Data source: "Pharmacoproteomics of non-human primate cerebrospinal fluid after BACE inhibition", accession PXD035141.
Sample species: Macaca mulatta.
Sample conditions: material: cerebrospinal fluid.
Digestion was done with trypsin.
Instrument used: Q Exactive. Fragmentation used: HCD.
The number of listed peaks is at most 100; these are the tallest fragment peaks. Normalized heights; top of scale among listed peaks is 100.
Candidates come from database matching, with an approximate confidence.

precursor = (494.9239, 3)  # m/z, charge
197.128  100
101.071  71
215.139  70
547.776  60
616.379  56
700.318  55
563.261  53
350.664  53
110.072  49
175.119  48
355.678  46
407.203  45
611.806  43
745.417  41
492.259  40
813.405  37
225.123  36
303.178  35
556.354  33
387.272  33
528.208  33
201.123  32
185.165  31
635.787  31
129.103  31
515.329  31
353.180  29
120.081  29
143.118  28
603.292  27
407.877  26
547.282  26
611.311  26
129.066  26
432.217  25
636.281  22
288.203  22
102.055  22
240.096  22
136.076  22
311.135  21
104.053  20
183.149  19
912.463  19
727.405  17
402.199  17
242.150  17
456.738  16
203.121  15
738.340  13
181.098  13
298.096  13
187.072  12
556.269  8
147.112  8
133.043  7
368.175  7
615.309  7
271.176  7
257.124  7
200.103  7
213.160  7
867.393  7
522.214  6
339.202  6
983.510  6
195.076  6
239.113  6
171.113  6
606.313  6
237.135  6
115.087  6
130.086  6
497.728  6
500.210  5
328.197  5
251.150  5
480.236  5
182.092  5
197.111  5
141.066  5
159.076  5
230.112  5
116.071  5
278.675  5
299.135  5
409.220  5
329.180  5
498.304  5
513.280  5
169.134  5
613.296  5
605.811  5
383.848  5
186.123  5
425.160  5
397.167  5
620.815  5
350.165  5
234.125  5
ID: MVHC(+57.02)PIETQVLR (prob. 0.99)
Modified residues: carbamidomethylation on C4
Theoretical neutral mass: 1481.7483 Da
Matched intensity: 26%
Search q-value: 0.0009
Precursor neutral mass: 1481.750 Da
Order taken from the database: M1-H3, P5-I6
Peak identities: [(101.071, "imm. Q"), (102.055, "imm. E"), (104.053, "imm. M"), (110.072, "imm. H"), (133.043, "imm. C(cam)"), (175.119, "y(1)"), (203.121, "a(2)"), (271.176, "y(2)-NH3"), (288.203, "y(2)"), (329.180, "TQV internal"), (350.165, "b(3)-H2O"), (368.175, "b(3)"), (387.272, "y(3)"), (397.167, "VHC(+57.02) internal"), (498.304, "y(4)-NH3"), (500.210, "a(4)"), (515.329, "y(4)"), (528.208, "b(4)"), (616.379, "y(5)"), (727.405, "y(6)-H2O"), (738.340, "b(6)"), (745.417, "y(6)"), (867.393, "b(7)")]